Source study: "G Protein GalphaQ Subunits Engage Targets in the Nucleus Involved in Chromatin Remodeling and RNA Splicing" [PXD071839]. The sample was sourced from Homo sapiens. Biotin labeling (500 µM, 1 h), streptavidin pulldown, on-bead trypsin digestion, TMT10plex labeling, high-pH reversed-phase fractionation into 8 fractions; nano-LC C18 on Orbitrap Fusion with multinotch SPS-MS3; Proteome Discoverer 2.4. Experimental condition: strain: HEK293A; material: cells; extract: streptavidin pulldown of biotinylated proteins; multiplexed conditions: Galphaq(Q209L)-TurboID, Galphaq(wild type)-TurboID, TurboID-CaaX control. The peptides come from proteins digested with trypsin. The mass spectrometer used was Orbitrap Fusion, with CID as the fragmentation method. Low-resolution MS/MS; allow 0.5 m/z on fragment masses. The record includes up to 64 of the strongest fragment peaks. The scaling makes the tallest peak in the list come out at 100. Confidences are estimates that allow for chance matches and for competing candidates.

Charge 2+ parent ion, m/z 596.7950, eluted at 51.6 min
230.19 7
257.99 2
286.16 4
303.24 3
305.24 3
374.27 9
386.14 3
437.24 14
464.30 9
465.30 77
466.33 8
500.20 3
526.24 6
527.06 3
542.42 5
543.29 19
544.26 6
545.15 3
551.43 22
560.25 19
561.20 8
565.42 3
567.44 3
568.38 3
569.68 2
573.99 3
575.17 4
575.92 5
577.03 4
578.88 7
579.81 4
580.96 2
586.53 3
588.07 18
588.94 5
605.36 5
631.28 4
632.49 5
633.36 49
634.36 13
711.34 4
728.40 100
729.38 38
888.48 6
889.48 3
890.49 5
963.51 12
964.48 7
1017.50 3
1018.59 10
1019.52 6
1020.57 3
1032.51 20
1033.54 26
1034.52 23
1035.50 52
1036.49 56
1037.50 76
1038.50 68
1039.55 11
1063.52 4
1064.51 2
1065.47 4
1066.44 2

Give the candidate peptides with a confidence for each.
(tmtpro)-C(cam)PAPC(cam)QR
Reliability: almost certain, 98%
Alternative assignments: -

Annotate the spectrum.
303.24 -> y(2)+ +QR, 560.25 -> y(4)+ +PC(cam), 631.28 -> y(5)+ +A, 728.40 -> y(6)+ +P, 465.30 -> b(1)+ +(tmtpro)-C(cam), 633.36 -> b(3)+ +PA, 890.49 -> b(5)+ +PC(cam), 1018.59 -> b(6)+ +Q, 286.16 -> y(2)-NH3+, 543.29 -> y(4)-NH3+, 711.34 -> y(6)-NH3+, 437.24 -> a(1)+, 605.36 -> a(3)+, 588.07 -> p-H2O++, 466.33 -> b(1)+ 13C, 561.20 -> y(4)+ 13C, 634.36 -> b(3)+ 13C, 729.38 -> y(6)+ 13C, 1019.52 -> b(6)+ 13C

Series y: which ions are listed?
y2, y4, y5 and y6.

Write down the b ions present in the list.
b1, b3, b5 and b6.